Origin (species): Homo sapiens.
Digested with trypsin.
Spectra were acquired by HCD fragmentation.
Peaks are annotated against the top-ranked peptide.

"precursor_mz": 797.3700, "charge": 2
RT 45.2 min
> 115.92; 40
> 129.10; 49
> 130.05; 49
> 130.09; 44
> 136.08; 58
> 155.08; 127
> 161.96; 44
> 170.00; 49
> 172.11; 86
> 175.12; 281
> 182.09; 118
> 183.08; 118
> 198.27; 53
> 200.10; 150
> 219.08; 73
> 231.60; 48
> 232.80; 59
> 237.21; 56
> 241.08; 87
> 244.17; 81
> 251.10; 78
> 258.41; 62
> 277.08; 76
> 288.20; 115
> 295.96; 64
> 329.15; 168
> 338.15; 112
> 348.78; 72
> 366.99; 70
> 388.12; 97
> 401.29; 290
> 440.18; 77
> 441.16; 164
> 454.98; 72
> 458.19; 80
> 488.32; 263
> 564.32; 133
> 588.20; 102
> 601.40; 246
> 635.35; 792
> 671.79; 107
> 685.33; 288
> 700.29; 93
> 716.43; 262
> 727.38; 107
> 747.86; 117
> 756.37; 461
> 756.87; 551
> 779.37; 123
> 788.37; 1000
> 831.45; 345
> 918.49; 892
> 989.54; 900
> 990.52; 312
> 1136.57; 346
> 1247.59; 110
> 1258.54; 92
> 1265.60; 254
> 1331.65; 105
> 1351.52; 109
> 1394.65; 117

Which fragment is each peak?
{"y1 +R": 175.12, "y2 +I": 288.20, "y3 +L": 401.29, "y4 +S": 488.32, "y5 +L": 601.40, "y6 +D": 716.43, "y7 +D": 831.45, "y8 +S": 918.49, "y9 +A": 989.54, "y10 +M(+15.99)": 1136.57, "y11 +E": 1265.60, "y12 +E": 1394.65, "b2 +QA": 200.10, "b3 +E": 329.15, "b4 +E": 458.19, "y11-H2O": 1247.59, "b2-H2O": 182.09, "b2-NH3": 183.08, "b4-H2O": 440.18, "b4-NH3": 441.16, "b5-NH3": 588.20, "a2": 172.11, "parent-H2O^2+": 788.37, "int M(+15.99)A": 219.08, "int EM(+15.99)": 277.08}

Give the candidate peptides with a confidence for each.
QAEEM(+15.99)ASDDLSLIR
Estimated probability: 90%

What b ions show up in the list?
b2, b3 and b4.

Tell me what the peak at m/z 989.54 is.
m/z 989.54 is y9: the last 9 residues (ASDDLSLIR), charge 1+.